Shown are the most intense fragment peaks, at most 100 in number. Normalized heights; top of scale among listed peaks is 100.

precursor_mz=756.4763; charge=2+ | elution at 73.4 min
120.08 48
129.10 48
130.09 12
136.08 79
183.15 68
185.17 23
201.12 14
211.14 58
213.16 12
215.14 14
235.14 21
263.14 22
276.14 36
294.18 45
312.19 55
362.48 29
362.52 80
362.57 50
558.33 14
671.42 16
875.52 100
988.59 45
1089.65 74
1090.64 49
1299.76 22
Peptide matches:
* VIPLTLGFIGVINR | 0.90
Chemical formula: C72H122N18O17; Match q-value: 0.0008; Precursor neutral mass: 1510.938 Da
Peak identities: 120.08 -> imm F | 185.17 -> a2 | 213.16 -> b2 | 294.18 -> internal PLT-H2O | 312.19 -> internal PLT | 558.33 -> y5 | 671.42 -> y6 | 875.52 -> y8 | 988.59 -> y9 | 1089.65 -> y10 | 1299.76 -> y12

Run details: The biological source of the sample is Dictyostelium discoideum. The study identifies the PripA-TbcrA complex acting as a Rab GAP cascade during macropinosome maturation in Dictyostelium. Proteins bound to PripA-GFP were pulled down with anti-GFP beads, separated by SDS-PAGE, and each lane was cut into three slices for LC-MS/MS. Proteins were cut into peptides with trypsin. The spectra come from Q Exactive, and fragmentation was by HCD.